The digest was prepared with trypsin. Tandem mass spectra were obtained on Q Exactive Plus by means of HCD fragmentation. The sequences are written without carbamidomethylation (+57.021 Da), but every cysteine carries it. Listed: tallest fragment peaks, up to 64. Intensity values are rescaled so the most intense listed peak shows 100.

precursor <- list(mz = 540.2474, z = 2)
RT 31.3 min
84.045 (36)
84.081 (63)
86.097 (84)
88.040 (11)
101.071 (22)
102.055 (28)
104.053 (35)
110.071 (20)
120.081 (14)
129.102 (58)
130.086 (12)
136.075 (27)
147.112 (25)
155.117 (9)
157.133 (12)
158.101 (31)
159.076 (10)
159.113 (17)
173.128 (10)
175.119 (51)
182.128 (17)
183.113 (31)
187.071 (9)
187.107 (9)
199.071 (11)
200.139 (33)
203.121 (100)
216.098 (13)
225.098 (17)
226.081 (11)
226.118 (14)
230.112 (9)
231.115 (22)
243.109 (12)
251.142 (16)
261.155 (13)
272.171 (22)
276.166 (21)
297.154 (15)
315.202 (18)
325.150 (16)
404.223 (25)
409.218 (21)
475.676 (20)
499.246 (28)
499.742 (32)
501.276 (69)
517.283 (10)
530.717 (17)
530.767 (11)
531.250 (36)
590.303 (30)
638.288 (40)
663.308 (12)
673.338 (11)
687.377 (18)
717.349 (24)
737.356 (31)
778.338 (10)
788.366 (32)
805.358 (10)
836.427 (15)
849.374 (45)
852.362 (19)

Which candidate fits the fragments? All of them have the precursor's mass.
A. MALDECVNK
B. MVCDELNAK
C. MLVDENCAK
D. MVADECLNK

D.

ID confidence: near certain, 99%
Explained peaks: imm(E-18) at 84.045 | imm(K-17) at 84.081 | imm(L/I) at 86.097 | imm(D) at 88.040 | imm(E) at 102.055 | imm(M) at 104.053 | y1-18 at 129.102 | y1-17 at 130.086 | y1 at 147.112 | a2 at 203.121 | b2 at 231.115 | y2 at 261.155 | y5 at 663.308 | y6 at 778.338 | y7 at 849.374